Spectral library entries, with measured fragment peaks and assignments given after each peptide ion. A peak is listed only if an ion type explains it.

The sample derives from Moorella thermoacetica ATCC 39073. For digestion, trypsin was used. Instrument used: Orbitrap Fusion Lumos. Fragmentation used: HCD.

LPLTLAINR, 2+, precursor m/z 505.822
158.092, 2 y1-NH3;
175.119, 8 y1;
183.149, 56 a2;
187.144, 3 internal-LT-CO;
197.128, 2 internal-LT-H2O;
200.140, 2 internal-IN-CO;
211.144, 39 b2;
215.138, 4 internal-LT;
228.134, 1 internal-IN;
272.135, 3 y2-NH3;
289.161, 3 y2;
294.181, 5 internal-PLT-H2O;
312.192, 10 internal-PLT;
324.230, 4 b3;
391.750, 2 y7-H2O²⁺;
397.283, 2 a4;
402.246, 9 y3;
407.266, 6 b4-H2O;
425.277, 6 b4;
440.274, 24 y8-H2O²⁺;
449.280, 41 y8²⁺;
473.284, 29 y4;
496.313, 3 internal-PLTLA;
586.368, 33 y5;
669.405, 2 y6-H2O;
670.390, 2 y6-NH3;
687.416, 100 y6;
782.489, 4 y7-H2O;
800.500, 69 y7;
897.553, 25 y8
Confidence: very high, 99%